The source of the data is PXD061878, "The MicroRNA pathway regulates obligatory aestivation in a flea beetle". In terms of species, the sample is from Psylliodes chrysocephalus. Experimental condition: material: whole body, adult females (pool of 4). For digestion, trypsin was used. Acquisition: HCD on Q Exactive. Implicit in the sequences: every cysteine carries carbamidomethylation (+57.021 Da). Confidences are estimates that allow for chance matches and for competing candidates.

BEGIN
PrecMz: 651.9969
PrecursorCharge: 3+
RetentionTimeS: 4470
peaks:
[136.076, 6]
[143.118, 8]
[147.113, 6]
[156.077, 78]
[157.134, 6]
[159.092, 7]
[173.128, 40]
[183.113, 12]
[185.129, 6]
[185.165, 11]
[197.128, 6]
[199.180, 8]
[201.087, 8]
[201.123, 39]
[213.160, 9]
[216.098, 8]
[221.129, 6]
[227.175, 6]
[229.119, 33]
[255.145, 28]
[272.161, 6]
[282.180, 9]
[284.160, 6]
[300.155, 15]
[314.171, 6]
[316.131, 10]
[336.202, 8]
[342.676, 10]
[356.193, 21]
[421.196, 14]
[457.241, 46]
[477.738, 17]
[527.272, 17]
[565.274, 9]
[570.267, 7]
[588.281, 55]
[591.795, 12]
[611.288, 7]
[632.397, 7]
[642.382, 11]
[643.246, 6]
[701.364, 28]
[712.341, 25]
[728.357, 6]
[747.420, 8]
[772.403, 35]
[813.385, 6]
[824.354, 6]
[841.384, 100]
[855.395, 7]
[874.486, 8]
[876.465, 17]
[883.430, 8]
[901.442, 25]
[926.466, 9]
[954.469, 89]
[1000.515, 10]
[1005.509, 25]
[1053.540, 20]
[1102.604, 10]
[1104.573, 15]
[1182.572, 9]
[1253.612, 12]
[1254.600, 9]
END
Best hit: VVHDNFEIVEALMTTVH - 99%
Formula: C87H136N22O27S; Monoisotopic mass: 1952.9666 Da; Share of listed intensity explained: 78%; Bonds covered: 13 of 16; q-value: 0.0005; Protein: Glyceraldehyde-3-phosphate dehydrogenase (PSYICH_LOCUS6819, A0A9P0CQT7); Protein positions: 160-176; Organism: Psylliodes chrysocephalus; Measured neutral mass: 1952.969 Da; Specificity: one end was not made by the enzyme
Marked peaks:
y1	156.077
int(AL-28)	157.134
int(TV-28)	173.128
int(TV-18)	183.113
int(AL)	185.129
int(IV-28)	185.165
int(EA)	201.087
int(TV)	201.123
int(IV)	213.160
int(VE)	229.119
y2	255.145
int(VEA)	300.155
int(EAL)	314.171
b3	336.202
y3	356.193
b7^2	421.196
y4	457.241
b8^2	477.738
b9^2	527.272
b5	565.274
y5-18	570.267
y5	588.281
b10^2	591.795
y6	701.364
b6	712.341
y7	772.403
a7	813.385
b7-17	824.354
b7	841.384
y8-18	883.430
y8	901.442
b8	954.469
y9	1000.515
b9	1053.540
b10	1182.572
b11	1253.612